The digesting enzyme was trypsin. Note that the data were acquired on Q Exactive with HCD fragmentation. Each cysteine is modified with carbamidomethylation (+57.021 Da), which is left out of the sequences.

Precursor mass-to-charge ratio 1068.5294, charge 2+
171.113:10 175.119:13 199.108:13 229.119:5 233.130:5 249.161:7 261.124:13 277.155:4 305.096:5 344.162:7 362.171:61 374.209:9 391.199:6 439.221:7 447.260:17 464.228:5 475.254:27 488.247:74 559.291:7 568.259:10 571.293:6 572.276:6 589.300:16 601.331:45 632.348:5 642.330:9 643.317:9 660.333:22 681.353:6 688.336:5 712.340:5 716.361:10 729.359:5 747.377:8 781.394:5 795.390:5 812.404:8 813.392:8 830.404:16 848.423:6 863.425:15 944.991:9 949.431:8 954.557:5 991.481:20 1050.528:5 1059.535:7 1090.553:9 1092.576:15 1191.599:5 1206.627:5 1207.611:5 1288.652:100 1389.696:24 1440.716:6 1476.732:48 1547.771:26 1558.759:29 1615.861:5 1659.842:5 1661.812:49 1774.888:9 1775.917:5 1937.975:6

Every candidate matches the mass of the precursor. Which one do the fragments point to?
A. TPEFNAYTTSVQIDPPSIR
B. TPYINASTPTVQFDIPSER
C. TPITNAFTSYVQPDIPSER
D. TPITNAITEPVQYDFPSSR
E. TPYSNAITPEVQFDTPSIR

The answer is B. Matches among the b and y ions: 3 for A, 21 for B, 7 for C, 3 for D and 10 for E.

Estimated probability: 0.99
Assignments: 171.113: a2, 175.119: y1, 199.108: b2, 229.119: internal DI, 233.130: internal PY-CO, 249.161: internal YI-CO, 261.124: internal PY, 277.155: internal YI, 344.162: b3-H2O, 362.171: b3, 374.209: internal PYI, 391.199: internal YIN, 447.260: a4, 475.254: b4, 488.247: y4, 559.291: internal PYINA, 571.293: b5-H2O, 572.276: b5-NH3, 589.300: b5, 601.331: y5, 642.330: b6-H2O, 660.333: b6, 716.361: y6, 729.359: b7-H2O, 830.404: b8-H2O, 848.423: b8, 863.425: y7, 991.481: y8, 1059.535: p-H2O++, 1090.553: y9, 1191.599: y10, 1288.652: y11, 1389.696: y12, 1476.732: y13, 1547.771: y14, 1661.812: y15, 1774.888: y16, 1937.975: y17